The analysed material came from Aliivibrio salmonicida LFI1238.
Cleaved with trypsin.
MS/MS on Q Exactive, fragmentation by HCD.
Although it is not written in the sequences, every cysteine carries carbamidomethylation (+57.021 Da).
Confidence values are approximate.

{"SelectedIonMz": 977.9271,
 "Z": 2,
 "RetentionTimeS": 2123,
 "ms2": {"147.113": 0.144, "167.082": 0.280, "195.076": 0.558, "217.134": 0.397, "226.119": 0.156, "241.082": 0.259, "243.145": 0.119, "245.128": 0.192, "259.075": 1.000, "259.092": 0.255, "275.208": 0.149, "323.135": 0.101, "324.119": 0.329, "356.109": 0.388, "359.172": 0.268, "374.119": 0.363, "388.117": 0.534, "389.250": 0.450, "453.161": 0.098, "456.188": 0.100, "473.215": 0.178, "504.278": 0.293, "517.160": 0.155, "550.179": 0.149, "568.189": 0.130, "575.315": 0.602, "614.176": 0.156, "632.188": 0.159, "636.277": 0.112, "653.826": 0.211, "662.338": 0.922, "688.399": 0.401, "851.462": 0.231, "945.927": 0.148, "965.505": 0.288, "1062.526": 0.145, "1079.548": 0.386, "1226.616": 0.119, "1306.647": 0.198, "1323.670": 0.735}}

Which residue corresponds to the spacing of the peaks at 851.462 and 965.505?
Gap 114.043: asparagine (N), residue mass 114.043.

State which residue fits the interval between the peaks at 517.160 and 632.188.
Observed difference: 115.028. Matching residue: aspartate (D). Residue mass: 115.027.

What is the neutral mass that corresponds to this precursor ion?
1953.840 Da; that is (m/z − 1.00728) times 2.

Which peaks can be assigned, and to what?
y1 +K 147.11
y2 +K 275.21
y3 +N 389.25
y4 +D 504.28
y5 +A 575.32
y6 +L 688.40
y7 +Y 851.46
y8 +N 965.51
y9 +N 1079.55
y10 +F 1226.62
y11 +P 1323.67
y11 2+ 662.34
b2 +(pyro)-QM(ox) 259.08
b3 +E 388.12
b4 +E 517.16
b5 +D 632.19
y9-NH3 1062.53
y11-NH3 1306.65
y11-NH3 2+ 653.83
b2-CH4SO 195.08
b3-CH4SO 324.12
b4-CH4SO 453.16
b5-CH4SO 568.19
b5-H2O 614.18
parent-CH4SO 2+ 945.93
int PF-CO 217.13
int EE-H2O 241.08
int NK 243.15
int PF 245.13
int EE 259.09
int EED-H2O 356.11
int PFN 359.17
int EED 374.12
int PFNN 473.22
int PFNNY 636.28

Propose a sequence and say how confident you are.
  (pyro)-QM(ox)EEDPFNNYLADNKK (99%)

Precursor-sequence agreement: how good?
The theoretical m/z is 977.9280, which gives an error of -0.9 ppm.

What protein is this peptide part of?
30S ribosomal protein S1 (rpsA, B6EIY0), residues 435 to 450.

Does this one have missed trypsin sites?
1 missed: after K15.

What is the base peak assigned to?
m/z: 259.075 | Ion: b2 | Description: the first 2 residues (QM), charge 1+